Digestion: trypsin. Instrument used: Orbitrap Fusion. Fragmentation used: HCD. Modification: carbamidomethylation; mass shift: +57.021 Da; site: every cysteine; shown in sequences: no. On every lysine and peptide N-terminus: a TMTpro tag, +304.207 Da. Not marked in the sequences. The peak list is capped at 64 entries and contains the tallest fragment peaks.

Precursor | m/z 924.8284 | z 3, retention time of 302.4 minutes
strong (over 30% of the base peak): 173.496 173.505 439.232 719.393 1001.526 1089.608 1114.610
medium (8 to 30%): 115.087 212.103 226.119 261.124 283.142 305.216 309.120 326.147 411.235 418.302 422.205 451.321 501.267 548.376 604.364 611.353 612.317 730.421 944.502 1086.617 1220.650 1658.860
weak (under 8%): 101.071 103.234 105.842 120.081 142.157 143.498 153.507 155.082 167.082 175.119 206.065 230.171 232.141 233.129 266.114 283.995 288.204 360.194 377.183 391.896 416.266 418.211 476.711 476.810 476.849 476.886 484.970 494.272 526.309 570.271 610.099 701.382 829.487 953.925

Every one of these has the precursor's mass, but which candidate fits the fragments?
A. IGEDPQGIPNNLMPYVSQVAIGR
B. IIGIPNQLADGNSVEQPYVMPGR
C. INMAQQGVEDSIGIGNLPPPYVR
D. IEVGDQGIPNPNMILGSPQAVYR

A

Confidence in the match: confident, 99%
Marked peaks: y1 at 175.119; y2 at 232.141; y4 at 416.266; y7 at 730.421; y8 at 829.487; y10 at 1089.608; y11 at 1220.650; y15 at 1658.860; b1 at 418.302; b3 at 604.364; b4 at 719.393; b6 at 944.502; b7 at 1001.526; b8 at 1114.610; b4-H2O at 701.382; a8 at 1086.617; int. PN at 212.103; int. PQ at 226.119; int. PY-CO at 233.129; int. PY at 261.124; int. PQG at 283.142; int. PNN at 326.147; int. PYV at 360.194; int. IPNN at 439.232; int. PNNLM at 570.271; imm(Q) at 101.071; intact tag at 305.216